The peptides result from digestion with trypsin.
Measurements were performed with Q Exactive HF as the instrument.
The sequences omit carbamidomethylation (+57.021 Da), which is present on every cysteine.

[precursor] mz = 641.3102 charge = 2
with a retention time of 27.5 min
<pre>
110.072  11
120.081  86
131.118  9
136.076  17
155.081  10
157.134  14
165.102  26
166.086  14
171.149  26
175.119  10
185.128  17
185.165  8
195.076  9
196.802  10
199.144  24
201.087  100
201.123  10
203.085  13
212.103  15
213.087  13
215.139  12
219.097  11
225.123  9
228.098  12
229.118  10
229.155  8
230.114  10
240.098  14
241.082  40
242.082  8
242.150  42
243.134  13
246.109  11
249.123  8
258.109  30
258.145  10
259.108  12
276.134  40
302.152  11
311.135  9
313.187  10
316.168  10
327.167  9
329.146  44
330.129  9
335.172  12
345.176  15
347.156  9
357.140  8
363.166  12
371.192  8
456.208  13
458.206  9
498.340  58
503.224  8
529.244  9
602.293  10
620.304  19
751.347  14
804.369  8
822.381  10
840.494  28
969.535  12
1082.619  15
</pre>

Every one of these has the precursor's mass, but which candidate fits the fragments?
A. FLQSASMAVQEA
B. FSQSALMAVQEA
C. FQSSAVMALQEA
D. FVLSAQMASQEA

Result: C, FQSSAVMALQEA.

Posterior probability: 0.99
Annotation: {"imm(F)": 120.081, "y2-H2O": 201.087, "y2": 219.097, "internal-SSA-H2O": 228.098, "internal-SSA": 246.109, "internal-SAV": 258.145, "b2-NH3": 259.108, "b2": 276.134, "internal-AVM": 302.152, "internal-ALQ": 313.187, "internal-MAL": 316.168, "y3-H2O": 329.146, "y3-NH3": 330.129, "a3": 335.172, "internal-SSAV": 345.176, "y3": 347.156, "b3": 363.166, "internal-LQE": 371.192, "b5-H2O": 503.224, "b6-H2O": 602.293, "b6": 620.304, "b7": 751.347, "b8-H2O": 804.369, "b8": 822.381}